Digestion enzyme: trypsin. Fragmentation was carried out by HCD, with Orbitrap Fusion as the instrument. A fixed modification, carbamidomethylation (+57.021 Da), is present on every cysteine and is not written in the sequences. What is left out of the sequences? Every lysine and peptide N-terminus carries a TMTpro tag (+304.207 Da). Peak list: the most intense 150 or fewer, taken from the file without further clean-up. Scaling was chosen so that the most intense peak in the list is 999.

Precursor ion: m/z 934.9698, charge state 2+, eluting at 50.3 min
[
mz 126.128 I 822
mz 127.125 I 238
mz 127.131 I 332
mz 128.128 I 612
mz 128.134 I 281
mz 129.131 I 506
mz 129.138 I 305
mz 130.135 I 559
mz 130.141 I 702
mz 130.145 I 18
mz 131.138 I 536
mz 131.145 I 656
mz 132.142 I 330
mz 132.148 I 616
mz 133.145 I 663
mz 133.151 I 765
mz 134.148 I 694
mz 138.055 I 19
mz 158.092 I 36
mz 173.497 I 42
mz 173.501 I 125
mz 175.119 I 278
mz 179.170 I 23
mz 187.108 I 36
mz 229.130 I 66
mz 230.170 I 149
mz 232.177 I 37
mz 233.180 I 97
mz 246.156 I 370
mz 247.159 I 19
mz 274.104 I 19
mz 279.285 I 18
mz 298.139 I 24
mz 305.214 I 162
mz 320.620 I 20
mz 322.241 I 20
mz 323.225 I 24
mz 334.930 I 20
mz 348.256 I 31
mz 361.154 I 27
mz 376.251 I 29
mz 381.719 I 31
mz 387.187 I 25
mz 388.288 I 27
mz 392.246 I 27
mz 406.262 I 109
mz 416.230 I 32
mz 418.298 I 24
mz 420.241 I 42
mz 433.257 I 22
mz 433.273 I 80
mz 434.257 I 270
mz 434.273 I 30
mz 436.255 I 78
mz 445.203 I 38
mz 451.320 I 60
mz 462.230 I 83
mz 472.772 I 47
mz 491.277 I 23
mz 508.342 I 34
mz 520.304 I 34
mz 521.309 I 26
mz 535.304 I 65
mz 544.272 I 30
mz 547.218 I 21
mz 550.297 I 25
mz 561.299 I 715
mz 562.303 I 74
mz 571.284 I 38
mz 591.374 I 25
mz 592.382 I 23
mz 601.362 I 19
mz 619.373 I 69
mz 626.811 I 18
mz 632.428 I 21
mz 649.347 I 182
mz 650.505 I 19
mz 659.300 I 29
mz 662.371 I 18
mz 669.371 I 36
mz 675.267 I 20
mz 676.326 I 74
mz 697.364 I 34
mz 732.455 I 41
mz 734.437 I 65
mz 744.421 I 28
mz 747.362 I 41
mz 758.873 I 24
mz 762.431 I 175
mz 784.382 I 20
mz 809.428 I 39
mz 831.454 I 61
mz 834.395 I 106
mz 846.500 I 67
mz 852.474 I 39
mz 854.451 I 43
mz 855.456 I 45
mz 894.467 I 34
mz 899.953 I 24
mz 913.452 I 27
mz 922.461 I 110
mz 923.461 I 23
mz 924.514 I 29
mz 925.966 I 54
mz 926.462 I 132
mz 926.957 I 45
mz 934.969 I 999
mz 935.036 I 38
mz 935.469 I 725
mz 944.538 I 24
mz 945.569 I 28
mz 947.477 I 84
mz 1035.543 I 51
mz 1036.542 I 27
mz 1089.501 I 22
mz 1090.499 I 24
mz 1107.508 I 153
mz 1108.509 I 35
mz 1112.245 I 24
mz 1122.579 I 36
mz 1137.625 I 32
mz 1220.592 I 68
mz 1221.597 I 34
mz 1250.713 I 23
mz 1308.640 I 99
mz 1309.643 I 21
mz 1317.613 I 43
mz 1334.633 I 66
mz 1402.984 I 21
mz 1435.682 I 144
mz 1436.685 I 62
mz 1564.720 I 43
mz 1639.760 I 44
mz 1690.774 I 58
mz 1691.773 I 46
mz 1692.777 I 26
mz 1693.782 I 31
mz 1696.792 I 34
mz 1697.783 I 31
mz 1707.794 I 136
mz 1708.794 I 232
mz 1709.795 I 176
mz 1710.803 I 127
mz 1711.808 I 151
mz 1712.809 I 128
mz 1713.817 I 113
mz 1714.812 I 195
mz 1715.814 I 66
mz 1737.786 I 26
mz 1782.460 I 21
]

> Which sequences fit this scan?
1. ETNLCLSADVSEAR (0.99)

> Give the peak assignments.
126.128  reporter
127.125  reporter
127.131  reporter
128.128  reporter
128.134  reporter
129.131  reporter
129.138  reporter
130.135  reporter
130.141  reporter
130.145  reporter
131.138  reporter
131.145  reporter
132.142  reporter
132.148  reporter
133.145  reporter
133.151  reporter
134.148  reporter
158.092  y1-NH3
175.119  y1
187.108  internal-VS
229.130  y2-NH3
246.156  y2
247.159  y2 M+1
274.104  internal-SAD
305.214  whole tag
361.154  internal-CLS
387.187  internal-LSAD
406.262  a1
434.257  b1
445.203  y4-NH3
462.230  y4
535.304  b2
544.272  y5-NH3
561.299  y5
562.303  y5 M+1
649.347  b3
659.300  y6-NH3
676.326  y6
734.437  a4
744.421  b4-H2O
747.362  y7
762.431  b4
834.395  y8
894.467  a5
922.461  b5
923.461  b5 M+1
925.966  parent-H2O++
926.462  parent-NH3++
926.957  parent-NH3++ M+1
934.969  parent++
935.469  parent++ M+1
947.477  y9
1035.543  b6
1036.542  b6 M+1
1089.501  y10-H2O
1090.499  y10-H2O M+1
1107.508  y10
1108.509  y10 M+1
1122.579  b7
1220.592  y11
1221.597  y11 M+1
1308.640  b9
1309.643  b9 M+1
1317.613  y12-NH3
1334.633  y12
1435.682  y13
1436.685  y13 M+1
Looks chimeric with: QSVLNVAGETGGK, 2+, precursor 934.54. Ions: y1 451.320, y2 508.342, b2 520.304, b3 619.373, b4 732.455, b5 846.500, y6 852.474, b6 945.569